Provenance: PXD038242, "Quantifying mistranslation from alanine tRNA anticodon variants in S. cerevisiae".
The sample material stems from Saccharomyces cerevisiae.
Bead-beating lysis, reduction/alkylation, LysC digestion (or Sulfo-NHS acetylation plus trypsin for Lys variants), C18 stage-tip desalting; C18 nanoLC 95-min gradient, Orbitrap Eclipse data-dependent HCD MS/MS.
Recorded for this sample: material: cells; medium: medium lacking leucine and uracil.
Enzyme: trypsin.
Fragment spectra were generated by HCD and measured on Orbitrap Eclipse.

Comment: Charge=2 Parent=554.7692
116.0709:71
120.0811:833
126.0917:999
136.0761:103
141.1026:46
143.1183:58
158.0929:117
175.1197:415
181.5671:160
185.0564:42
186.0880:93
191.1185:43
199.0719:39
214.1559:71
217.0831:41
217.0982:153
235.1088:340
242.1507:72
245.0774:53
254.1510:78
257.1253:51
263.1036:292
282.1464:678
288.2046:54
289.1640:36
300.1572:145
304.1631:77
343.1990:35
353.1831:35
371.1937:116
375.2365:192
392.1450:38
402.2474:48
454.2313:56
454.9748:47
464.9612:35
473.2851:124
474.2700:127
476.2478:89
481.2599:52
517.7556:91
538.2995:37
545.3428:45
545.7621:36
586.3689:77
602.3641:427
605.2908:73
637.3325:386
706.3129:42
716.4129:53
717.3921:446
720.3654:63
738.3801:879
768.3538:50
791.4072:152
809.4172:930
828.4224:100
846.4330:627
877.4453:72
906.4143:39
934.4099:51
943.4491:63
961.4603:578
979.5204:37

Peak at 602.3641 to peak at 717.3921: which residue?
A gap of 115.0280 fits aspartate (D), residue mass 115.0269.

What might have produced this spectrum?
{"FDEDGK[Acetyl]SIR": 0.99}

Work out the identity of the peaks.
[(120.0811, "imm. F"), (126.0917, "imm. K(ac)-NH3"), (143.1183, "imm. K(ac)"), (158.0929, "y1-NH3"), (175.1197, "y1"), (217.0831, "int. DE-CO"), (235.1088, "a2"), (245.0774, "int. DE"), (263.1036, "b2"), (288.2046, "y2"), (375.2365, "y3"), (392.1450, "b3"), (545.3428, "y4"), (545.7621, "parent-H2O^2+"), (602.3641, "y5"), (717.3921, "y6"), (828.4224, "y7-H2O"), (846.4330, "y7"), (934.4099, "b8"), (943.4491, "y8-H2O"), (961.4603, "y8")]